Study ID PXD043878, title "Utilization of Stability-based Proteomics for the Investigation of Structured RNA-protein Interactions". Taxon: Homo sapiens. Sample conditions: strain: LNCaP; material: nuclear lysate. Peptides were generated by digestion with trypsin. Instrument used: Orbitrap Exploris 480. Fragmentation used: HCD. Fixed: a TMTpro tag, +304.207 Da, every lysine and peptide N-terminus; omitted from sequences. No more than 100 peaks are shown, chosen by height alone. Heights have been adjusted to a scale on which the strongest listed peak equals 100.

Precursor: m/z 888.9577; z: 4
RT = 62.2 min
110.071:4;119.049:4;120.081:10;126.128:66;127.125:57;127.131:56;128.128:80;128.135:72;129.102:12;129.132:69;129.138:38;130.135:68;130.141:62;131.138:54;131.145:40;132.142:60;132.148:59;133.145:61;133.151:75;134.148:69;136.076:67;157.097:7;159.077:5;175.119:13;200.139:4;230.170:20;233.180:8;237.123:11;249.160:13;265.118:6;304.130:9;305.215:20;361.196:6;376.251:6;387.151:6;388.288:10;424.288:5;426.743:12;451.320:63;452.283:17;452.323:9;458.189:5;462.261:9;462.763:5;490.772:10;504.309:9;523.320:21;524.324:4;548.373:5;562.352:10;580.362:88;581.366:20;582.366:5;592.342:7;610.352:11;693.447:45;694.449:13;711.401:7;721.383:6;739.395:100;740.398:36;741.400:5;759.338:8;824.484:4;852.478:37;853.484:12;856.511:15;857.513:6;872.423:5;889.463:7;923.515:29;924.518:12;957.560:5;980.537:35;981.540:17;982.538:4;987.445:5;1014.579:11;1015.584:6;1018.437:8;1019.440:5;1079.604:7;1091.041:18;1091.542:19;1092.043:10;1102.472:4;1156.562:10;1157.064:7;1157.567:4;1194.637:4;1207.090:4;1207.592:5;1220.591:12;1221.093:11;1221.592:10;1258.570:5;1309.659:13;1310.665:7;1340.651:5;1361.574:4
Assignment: FASEIAGVDDLGTTGRGNDMQVGTYIEK (prob. 99%)
PTMs: only the fixed ones
Calculated mass: 3551.8063 Da
Error: -1.3 ppm
Intensity explained: 90%
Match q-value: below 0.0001
Taxon: Homo sapiens
Precursor neutral mass: 3551.802 Da
Stretches of unproven order: L11-D19
Peak assignments: y1 at 451.320, y2 at 580.362, y3 at 693.447, y4 at 856.511, y5 at 957.560, y6 at 1014.579, b1 at 452.283, b2 at 523.320, b3 at 610.352, b4 at 739.395, b5 at 852.478, b6 at 923.515, b7 at 980.537, b8 at 1079.604, b9 at 1194.637, b10 at 1309.659, b19^2 at 1091.041, b20^2 at 1156.562, b21^2 at 1220.591, y2-H2O at 562.352, b3-H2O at 592.342, b4-H2O at 721.383, b24-NH3^2 at 1340.651, a1 at 424.288, a4 at 711.401, a5 at 824.484, int. GV-CO at 129.102, int. GV at 157.097, int. AS at 159.077, int. TY-CO at 237.123, int. TY at 265.118, int. GVDD at 387.151, immonium F at 120.081, immonium Y at 136.076, whole tag at 305.215, reporter at 126.128, reporter at 127.125, reporter at 127.131, reporter at 128.128, reporter at 128.135, reporter at 129.132, reporter at 129.138, reporter at 130.135, reporter at 130.141, reporter at 131.138, reporter at 131.145, reporter at 132.142, reporter at 132.148, reporter at 133.145, reporter at 133.151, reporter at 134.148, y1 isotope at 452.323, b2 isotope at 524.324, y2 isotope at 581.366, y2 2nd isotope at 582.366, y3 isotope at 694.449, b4 isotope at 740.398, b4 2nd isotope at 741.400, b5 isotope at 853.484, y4 isotope at 857.513, b6 isotope at 924.518, b7 isotope at 981.540, b7 2nd isotope at 982.538, y6 isotope at 1015.584, b19^2 isotope at 1091.542, b19^2 2nd isotope at 1092.043, b20^2 isotope at 1157.064, b20^2 2nd isotope at 1157.567, b21^2 isotope at 1221.093, b21^2 2nd isotope at 1221.592, b10 isotope at 1310.665